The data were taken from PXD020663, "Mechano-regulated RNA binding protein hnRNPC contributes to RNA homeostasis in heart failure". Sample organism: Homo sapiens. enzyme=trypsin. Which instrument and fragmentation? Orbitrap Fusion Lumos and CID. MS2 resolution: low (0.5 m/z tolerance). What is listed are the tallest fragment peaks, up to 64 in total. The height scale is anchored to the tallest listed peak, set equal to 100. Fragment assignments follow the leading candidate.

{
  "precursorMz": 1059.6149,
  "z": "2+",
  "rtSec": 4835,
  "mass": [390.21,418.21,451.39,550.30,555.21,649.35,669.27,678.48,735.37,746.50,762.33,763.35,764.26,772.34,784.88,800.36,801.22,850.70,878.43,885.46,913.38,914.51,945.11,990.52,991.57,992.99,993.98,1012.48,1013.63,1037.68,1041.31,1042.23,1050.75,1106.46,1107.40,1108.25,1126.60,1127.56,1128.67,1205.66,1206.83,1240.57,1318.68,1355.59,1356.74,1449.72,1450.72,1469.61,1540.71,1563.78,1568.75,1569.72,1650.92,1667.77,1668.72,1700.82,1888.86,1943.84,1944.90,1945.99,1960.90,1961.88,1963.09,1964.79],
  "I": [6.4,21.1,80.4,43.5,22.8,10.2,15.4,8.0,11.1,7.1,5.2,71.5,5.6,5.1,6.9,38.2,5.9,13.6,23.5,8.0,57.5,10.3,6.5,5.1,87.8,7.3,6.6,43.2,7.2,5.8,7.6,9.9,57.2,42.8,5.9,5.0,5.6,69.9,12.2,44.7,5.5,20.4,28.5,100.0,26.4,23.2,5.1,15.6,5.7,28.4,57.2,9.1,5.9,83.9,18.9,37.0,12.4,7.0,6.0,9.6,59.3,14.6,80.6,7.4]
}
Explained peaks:
ion	m/z
y1 +K(tmtpro)	451.39
y2 +V	550.30
y3 +V	649.35
y4 +N	763.35
y5 +D	878.43
y6 +L	991.57
y7 +D	1106.46
y8 +V	1205.66
y9 +I	1318.68
y10 +M	1449.72
y11 +N	1563.78
y12 +H	1700.82
y12²⁺	850.70
b1 +(tmtpro)-L	418.21
b2 +H	555.21
b3 +N	669.27
b4 +M	800.36
b5 +I	913.38
b6 +V	1012.48
b7 +D	1127.56
b8 +L	1240.57
b9 +D	1355.59
b9²⁺	678.48
b10 +N	1469.61
b10²⁺	735.37
b11 +V	1568.75
b11²⁺	784.88
b12 +V	1667.77
y4-NH3	746.50
b12-NH3	1650.92
a1	390.21
a4	772.34
a5	885.46
a11	1540.71
precursor-H2O²⁺	1050.75
y4 13C	764.26
b4 13C	801.22
b5 13C	914.51
b6 13C	1013.63
y7 13C	1107.40
b7 13C	1128.67
y8 13C	1206.83
b9 13C	1356.74
y10 13C	1450.72
b11 13C	1569.72
b12 13C	1668.72
Rank 1: (tmtpro)-LHNMIVDLDNVVK(tmtpro) (99%)
Mods: a TMTpro tag on the N-terminus and a TMTpro tag on K13; Chemical formula: C82[13C]14H162N20[15N]4O26S; Calculated mass: 2117.2164 Da; Share of listed intensity explained: 83%; Cleavages seen: 12 of 12; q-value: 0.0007; Protein: MICOS complex subunit MIC60 (IMMT, Q16891); Protein's organism: Homo sapiens; Stretches of unproven order: none